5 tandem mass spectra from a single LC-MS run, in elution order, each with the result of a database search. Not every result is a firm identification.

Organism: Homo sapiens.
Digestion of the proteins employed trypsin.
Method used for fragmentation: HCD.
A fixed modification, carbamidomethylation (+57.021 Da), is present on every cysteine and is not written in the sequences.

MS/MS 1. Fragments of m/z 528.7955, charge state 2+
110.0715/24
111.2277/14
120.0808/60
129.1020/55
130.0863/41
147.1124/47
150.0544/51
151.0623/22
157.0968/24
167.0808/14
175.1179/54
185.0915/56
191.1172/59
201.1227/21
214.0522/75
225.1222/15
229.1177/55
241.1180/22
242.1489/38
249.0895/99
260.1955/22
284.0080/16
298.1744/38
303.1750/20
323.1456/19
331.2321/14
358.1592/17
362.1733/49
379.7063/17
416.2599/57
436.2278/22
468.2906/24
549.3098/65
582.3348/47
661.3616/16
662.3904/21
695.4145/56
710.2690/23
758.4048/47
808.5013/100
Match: TM[Oxidation]LINHALK
Confidence: very strong
Fragment ions:
- imm H, 110.07
- y1-H2O, 129.10
- y1-NH3, 130.09
- y1, 147.11
- b2-CH4SO, 185.09
- b2, 249.09
- y2, 260.20
- b3-CH4SO, 298.17
- int NHA, 323.15
- y3, 331.23
- b3, 362.17
- int INHA, 436.23
- y4, 468.29
- y5, 582.33
- y6, 695.41
- y7, 808.50

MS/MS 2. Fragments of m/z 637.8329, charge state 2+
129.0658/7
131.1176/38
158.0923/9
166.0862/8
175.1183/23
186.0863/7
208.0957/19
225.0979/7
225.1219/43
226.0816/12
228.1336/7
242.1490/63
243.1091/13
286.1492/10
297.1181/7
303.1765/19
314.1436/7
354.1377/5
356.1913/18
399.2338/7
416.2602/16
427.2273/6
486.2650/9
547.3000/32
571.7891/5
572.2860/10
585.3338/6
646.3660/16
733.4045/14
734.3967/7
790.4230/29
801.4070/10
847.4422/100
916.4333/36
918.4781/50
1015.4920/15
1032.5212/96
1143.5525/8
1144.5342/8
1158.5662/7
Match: IQNAGGSVMIQR as its M+1 isotope
Confidence: strong
Fragment ions:
- int AG, 129.07
- y1-NH3, 158.09
- y1, 175.12
- int NA, 186.09
- b2-NH3, 225.12
- b2, 242.15
- int QN, 243.11
- y2-NH3, 286.15
- y2, 303.18
- int QNA, 314.14
- b3, 356.19
- y3-NH3, 399.23
- y3, 416.26
- b4, 427.23
- y4, 547.30
- y11-H2O++, 571.79
- y11-NH3++, 572.29
- y5, 646.37
- y6, 733.40
- y7, 790.42
- y8, 847.44
- y9, 918.48
- y10-NH3, 1015.49
- y10, 1032.52
- y11-NH3, 1143.55

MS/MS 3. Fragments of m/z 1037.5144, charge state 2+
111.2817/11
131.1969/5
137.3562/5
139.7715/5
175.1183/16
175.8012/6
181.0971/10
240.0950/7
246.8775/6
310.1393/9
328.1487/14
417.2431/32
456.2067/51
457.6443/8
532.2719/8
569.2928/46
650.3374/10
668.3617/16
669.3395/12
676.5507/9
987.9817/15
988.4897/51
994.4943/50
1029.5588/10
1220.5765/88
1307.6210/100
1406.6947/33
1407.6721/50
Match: [Acetyl]-GPTEQLVSPEPEVHDIER
Confidence: strong
Fragment ions:
- y1, 175.12
- int PTE-H2O, 310.14
- int PTE, 328.15
- y3, 417.24
- int PTEQ, 456.21
- y4, 532.27
- int PTEQL, 569.29
- int PTEQLV, 668.36
- y5, 669.34
- y17++, 987.98
- y8, 994.49
- y10, 1220.58
- y11, 1307.62
- y12, 1406.69

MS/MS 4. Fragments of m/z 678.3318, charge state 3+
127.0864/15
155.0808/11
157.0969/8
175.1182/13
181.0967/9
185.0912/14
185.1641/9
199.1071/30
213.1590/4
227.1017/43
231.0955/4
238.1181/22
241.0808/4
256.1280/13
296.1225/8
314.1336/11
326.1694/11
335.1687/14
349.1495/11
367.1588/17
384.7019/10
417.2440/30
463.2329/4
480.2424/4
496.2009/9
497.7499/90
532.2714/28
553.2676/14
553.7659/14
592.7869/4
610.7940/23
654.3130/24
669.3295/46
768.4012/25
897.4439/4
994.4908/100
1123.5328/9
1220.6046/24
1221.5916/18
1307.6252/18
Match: GPTEQ[Deamidated]LVSPEPEVHDIER
Confidence: moderate
Competing matches: GPTEQLVSPEPEVHDIER as its M+1 isotope, very weak
Fragment ions (first sequence):
- a2, 127.09
- b2, 155.08
- int SP-CO, 157.10
- y1, 175.12
- int PT-H2O, 181.10
- int SP, 185.09
- int LV-CO, 185.16
- int PT, 199.11
- int LV, 213.16
- int PE, 227.10
- int TE, 231.10
- b3-H2O, 238.12
- b3, 256.13
- int SPE-H2O, 296.12
- int SPE, 314.13
- int PEV, 326.17
- y5++, 335.17
- b4-H2O, 367.16
- y6++, 384.70
- y3, 417.24
- b5-H2O, 496.20
- y8++, 497.75
- y4, 532.27
- y9-H2O++, 553.27
- y9-H2O++ isotope, 553.77
- y10++, 610.79
- y11++, 654.31
- y5, 669.33
- y6, 768.40
- y7, 897.44
- y8, 994.49
- y9, 1123.53
- y11, 1307.63

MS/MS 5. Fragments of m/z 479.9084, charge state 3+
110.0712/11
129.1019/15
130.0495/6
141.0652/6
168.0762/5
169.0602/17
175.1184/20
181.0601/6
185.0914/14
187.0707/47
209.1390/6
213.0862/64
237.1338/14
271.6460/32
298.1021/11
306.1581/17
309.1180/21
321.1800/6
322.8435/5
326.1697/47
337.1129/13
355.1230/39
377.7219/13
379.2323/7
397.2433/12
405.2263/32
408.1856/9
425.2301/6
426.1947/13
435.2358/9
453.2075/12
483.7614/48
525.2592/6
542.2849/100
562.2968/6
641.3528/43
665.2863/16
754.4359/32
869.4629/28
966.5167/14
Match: Q[Deamidated]GEGVPDLVHVMR
Confidence: strong
Competing matches: QGEGVPDLVHVMR as its M+1 isotope, very weak
Fragment ions (first sequence):
- imm H, 110.07
- b2-H2O, 169.06
- y1, 175.12
- int PD-CO, 185.09
- b2, 187.07
- int VH-CO, 209.14
- int PD, 213.09
- int VH, 237.13
- y4++, 271.65
- b3-H2O, 298.10
- y2, 306.16
- y5++, 321.18
- int PDL, 326.17
- b4-H2O, 355.12
- y6++, 377.72
- y3, 405.23
- y7++, 435.24
- y8++, 483.76
- y4-NH3, 525.26
- y4, 542.28
- int PDLVH, 562.30
- y5, 641.35
- y6, 754.44
- y7, 869.46
- y8, 966.52